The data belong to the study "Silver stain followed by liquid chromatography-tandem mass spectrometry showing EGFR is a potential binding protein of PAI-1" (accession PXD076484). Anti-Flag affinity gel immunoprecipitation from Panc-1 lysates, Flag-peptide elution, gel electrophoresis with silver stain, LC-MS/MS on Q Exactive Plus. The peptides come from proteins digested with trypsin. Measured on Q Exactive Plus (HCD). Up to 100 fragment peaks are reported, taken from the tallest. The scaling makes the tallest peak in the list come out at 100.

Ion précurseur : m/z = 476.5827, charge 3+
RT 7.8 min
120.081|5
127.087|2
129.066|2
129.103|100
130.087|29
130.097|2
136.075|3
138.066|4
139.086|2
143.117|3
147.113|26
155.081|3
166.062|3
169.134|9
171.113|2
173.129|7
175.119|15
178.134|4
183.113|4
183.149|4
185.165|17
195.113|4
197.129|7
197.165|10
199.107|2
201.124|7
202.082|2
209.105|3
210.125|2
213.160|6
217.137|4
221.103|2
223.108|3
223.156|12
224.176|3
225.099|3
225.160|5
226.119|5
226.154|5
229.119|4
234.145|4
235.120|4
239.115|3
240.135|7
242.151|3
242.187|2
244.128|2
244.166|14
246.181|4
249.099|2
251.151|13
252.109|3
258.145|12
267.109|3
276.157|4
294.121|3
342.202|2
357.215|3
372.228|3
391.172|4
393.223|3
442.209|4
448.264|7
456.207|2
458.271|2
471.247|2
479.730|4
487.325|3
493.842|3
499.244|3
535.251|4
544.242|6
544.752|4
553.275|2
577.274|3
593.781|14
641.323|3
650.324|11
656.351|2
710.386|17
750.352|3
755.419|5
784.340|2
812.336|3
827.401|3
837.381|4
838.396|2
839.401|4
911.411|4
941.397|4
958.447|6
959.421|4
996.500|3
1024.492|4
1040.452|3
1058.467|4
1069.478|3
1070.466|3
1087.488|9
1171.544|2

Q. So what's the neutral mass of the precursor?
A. 1426.726 Da, found by subtracting 1.00728 from the m/z and multiplying the difference by 3.

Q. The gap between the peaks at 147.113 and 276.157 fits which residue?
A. Peak-to-peak difference 129.044; matches glutamate (E), residue mass 129.043.

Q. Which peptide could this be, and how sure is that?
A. KLVEMEREHEK (0.99)

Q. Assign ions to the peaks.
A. 129.103 -> y1-H2O, 130.087 -> y1-NH3, 147.113 -> y1, 224.176 -> b2-H2O, 225.160 -> b2-NH3, 242.187 -> b2, 258.145 -> y2-H2O, 276.157 -> y2, 342.202 -> LVE internal, 479.730 -> y7(2+), 544.242 -> y8(2+), 593.781 -> y9(2+), 641.323 -> b10(2+), 650.324 -> y10(2+), 827.401 -> y6, 958.447 -> y7, 1069.478 -> y8-H2O, 1070.466 -> y8-NH3, 1087.488 -> y8

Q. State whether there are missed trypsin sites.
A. Yes; the enzyme missed 2, after K1 and R7.